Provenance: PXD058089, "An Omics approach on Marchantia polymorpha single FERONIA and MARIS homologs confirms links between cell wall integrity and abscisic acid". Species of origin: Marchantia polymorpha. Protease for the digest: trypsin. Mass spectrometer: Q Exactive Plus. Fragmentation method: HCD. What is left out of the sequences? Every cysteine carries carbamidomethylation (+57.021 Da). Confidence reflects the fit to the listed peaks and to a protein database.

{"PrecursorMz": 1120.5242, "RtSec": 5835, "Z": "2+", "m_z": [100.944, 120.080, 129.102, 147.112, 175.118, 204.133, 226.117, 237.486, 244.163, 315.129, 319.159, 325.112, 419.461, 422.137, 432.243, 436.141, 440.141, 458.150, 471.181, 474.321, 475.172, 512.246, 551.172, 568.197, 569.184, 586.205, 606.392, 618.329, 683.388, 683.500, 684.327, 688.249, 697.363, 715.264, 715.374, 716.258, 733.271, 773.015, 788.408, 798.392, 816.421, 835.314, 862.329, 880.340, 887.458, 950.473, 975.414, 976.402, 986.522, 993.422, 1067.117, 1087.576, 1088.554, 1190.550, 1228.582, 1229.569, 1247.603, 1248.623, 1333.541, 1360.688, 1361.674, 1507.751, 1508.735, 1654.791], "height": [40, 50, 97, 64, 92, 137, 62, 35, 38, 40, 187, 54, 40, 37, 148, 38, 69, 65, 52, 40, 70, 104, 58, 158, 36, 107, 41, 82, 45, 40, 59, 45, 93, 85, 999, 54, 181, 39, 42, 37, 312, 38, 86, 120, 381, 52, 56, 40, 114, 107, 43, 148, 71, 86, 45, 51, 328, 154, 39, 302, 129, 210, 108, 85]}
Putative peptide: DTN(-17.03)GSQFFLCTVATPWLDGK, probability 0.70 or anything else, probability 0.30
Annotation:
y1	147.11
y2	204.13
y3	319.16
y4	432.24
y6	715.37
y7	816.42
y8	887.46
y9	986.52
y10	1087.58
y11	1247.60
y12	1360.69
y13	1507.75
b5	458.15
b6	586.21
b7	733.27
b8	880.34
b9	993.42
y1-H2O	129.10
y6-H2O	697.36
b5-H2O	440.14
b6-H2O	568.20
b6-NH3	569.18
b7-H2O	715.26
b8-H2O	862.33
b9-H2O	975.41
b9-NH3	976.40
PWLD internal	512.25
immonium F	120.08